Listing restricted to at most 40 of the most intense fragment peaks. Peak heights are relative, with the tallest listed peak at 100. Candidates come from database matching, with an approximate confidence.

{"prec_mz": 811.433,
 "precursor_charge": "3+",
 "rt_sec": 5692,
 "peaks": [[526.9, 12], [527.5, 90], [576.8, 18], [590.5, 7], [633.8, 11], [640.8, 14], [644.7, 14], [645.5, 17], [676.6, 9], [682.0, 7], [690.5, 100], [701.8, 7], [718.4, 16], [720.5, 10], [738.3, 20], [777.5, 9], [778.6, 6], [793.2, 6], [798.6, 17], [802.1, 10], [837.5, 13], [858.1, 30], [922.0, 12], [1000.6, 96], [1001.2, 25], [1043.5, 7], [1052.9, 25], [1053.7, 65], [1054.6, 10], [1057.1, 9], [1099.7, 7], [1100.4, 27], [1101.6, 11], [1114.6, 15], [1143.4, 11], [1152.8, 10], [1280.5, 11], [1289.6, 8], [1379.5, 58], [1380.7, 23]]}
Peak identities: [(738.3, "y6"), (1053.7, "y9"), (576.8, "y10^2"), (633.8, "y11^2"), (1152.8, "y20^2"), (1280.5, "b11"), (640.8, "b11^2"), (1379.5, "b12"), (690.5, "b12^2"), (1143.4, "b20^2 or y20-H2O^2"), (1054.6, "y9 iso1"), (1380.7, "b12 iso1")]
Leading candidate: QLLWNGELNVLVSIDPSFLM(ox)K
Assignment confidence: tentative, 60%
Competing matches: nothing close
Measured neutral mass: 2431.277 Da

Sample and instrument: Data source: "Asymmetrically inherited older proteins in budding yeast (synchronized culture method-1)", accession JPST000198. The biological material was derived from Saccharomyces cerevisiae. Experimental condition: material: daughter cells; treatment: alpha-factor synchronization; time: one cell cycle after G1 release; fraction: fraction 3. The proteins underwent trypsin digestion. Spectra were acquired on LTQ Orbitrap. MS2 resolution: low (0.5 m/z tolerance).